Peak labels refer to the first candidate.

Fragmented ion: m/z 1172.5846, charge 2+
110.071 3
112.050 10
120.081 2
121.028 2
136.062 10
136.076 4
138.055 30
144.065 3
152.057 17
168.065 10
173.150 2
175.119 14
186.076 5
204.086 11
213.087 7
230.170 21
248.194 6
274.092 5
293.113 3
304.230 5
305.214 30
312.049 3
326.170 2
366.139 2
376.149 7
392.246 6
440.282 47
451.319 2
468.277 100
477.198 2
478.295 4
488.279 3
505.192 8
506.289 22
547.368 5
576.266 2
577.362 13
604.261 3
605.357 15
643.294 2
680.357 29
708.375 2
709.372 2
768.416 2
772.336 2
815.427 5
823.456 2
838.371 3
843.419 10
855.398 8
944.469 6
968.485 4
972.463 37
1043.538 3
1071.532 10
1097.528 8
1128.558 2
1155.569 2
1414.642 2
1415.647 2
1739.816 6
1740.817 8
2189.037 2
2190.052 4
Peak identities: 175.119 -> y1, 855.398 -> y7, 968.485 -> y8, 1097.528 -> y9, 1414.642 -> y12, 1739.816 -> y15, 392.246 -> b1, 506.289 -> b2, 605.357 -> b3, 838.371 -> y7-NH3, 488.279 -> b2-H2O, 478.295 -> a2, 577.362 -> a3, 120.081 -> imm F, 305.214 -> intact tag, 1415.647 -> y12 isotope, 1740.817 -> y15 isotope
Candidate: [TMTpro]-SNVPVETTDEIPFSFSDR, 0.99
Formula: C97[13C]7H159N23[15N]2O36 | Mass error: -0.4 ppm | Explained intensity: 24% | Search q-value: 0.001 | From protein: Mucosa-associated lymphoid tissue lymphoma translocation protein 1 (MALT1, Q9UDY8) | Protein's organism: Homo sapiens

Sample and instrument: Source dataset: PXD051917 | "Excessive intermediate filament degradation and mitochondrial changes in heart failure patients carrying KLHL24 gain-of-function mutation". Sample from Homo sapiens. Protein digestion was performed with trypsin. Note that the data were acquired on Orbitrap Exploris 480 with HCD fragmentation.